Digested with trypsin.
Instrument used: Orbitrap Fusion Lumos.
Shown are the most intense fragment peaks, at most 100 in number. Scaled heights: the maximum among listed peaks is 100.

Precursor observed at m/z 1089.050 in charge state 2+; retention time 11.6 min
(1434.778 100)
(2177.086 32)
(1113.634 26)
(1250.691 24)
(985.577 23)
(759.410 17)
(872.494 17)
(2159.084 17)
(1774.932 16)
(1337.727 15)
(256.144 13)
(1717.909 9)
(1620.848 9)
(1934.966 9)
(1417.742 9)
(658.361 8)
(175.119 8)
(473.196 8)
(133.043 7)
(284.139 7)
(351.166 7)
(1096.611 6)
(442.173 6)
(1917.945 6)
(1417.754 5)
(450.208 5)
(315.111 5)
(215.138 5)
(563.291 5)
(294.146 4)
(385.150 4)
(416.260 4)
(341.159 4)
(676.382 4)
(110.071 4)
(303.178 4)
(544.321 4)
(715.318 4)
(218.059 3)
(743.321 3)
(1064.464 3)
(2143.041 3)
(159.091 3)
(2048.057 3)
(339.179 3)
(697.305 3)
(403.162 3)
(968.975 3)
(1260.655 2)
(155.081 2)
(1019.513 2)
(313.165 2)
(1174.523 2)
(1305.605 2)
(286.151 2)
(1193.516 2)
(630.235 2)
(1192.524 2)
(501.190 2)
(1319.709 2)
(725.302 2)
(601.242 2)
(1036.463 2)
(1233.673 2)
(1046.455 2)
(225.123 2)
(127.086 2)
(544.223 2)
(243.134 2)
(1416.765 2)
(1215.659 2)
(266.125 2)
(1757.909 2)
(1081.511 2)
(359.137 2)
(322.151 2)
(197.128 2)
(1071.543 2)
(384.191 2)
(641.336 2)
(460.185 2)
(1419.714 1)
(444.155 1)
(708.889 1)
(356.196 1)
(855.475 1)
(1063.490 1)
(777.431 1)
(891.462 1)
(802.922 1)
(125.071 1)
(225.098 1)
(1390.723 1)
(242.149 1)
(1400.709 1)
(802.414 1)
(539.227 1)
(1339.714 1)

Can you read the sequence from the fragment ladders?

The precursor sits at m/z 1089.050 with charge 2+, so the neutral mass is 2176.085 Da.

For the y series, read from the C-terminus and start from water plus a proton (19.018):
y1 175.119: +156.101 = R
y2 303.178: +128.059 = Q
y3 416.260: +113.082 = L/I
y4 544.321: +128.061 = Q
y5 658.361: +114.040 = N
y6 759.410: +101.049 = T
y7 872.494: +113.084 = L/I
y8 985.577: +113.083 = L/I
y9 1113.634: +128.057 = Q
y10 1250.691: +137.057 = H
y11 1337.727: +87.036 = S
y12 1434.778: +97.051 = P
y13 1620.848: +186.070 = W
y14 1717.909: +97.061 = P
y15 1774.932: +57.023 = G
y16 1934.966: +160.034 = C(+57.02)
y17 2048.057: +113.091 = L/I
Remaining mass between the last y ion and MH+: 129.04 = E

b ladder, read from the N-terminal end, beginning with a proton (1.007):
b2 243.134: +242.127 = possibly E + L/I, or K + N
b3 403.162: +160.028 = C(+57.02)
b4 460.185: +57.023 = G
b6 743.321: +283.136 = possibly P + W
b? 1064.464: +321.143 = a stretch of undetermined residues
b? 1192.524: +128.060 = Q
b? 1305.605: +113.081 = L/I

For the matched peptide, ELC[Carbamidomethyl]GPWPSHQLLTNQLQR, the calculated mass is 2176.085 Da. Note that the steps do not separate L from I.

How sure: confident, 99%
Peak annotations:
| m/z | ion |
|---|---|
| 175.119 | y1 |
| 303.178 | y2 |
| 416.260 | y3 |
| 544.321 | y4 |
| 658.361 | y5 |
| 759.410 | y6 |
| 872.494 | y7 |
| 985.577 | y8 |
| 1113.634 | y9 |
| 1250.691 | y10 |
| 1337.727 | y11 |
| 1434.778 | y12 |
| 1620.848 | y13 |
| 1717.909 | y14 |
| 1774.932 | y15 |
| 1934.966 | y16 |
| 2048.057 | y17 |
| 243.134 | b2 |
| 403.162 | b3 |
| 460.185 | b4 |
| 743.321 | b6 |
| 1064.464 | b9 |
| 1192.524 | b10 |
| 1305.605 | b11 |
| 286.151 | y2-NH3 |
| 641.336 | y5-NH3 |
| 855.475 | y7-NH3 |
| 1096.611 | y9-NH3 |
| 1233.673 | y10-NH3 |
| 1319.709 | y11-H2O |
| 1416.765 | y12-H2O |
| 1417.754 | y12-NH3 |
| 708.889 | y12-H2O²⁺ |
| 802.414 | y13-NH3²⁺ |
| 1757.909 | y15-NH3 |
| 1917.945 | y16-NH3 |
| 225.123 | b2-H2O |
| 385.150 | b3-H2O |
| 442.173 | b4-H2O |
| 539.227 | b5-H2O |
| 725.302 | b6-H2O |
| 1046.455 | b9-H2O |
| 215.138 | a2 |
| 715.318 | a6 |
| 1036.463 | a9 |
| 2177.086 | p |
| 127.086 | int. GP-CO |
| 155.081 | int. GP |
| 218.059 | int. C[Carbamidomethyl]G |
| 225.098 | int. SH |
| 242.149 | int. QL |
| 256.144 | int. PW-CO |
| 266.125 | int. HQ |
| 284.139 | int. PW |
| 315.111 | int. C[Carbamidomethyl]GP |
| 322.151 | int. PSH |
| 341.159 | int. GPW |
| 450.208 | int. PSHQ |
| 501.190 | int. C[Carbamidomethyl]GPW |
| 563.291 | int. PSHQL |
| 110.071 | imm H |
| 133.043 | imm C(cam) |
| 159.091 | imm W |
| 802.922 | y13-NH3²⁺ iso1 |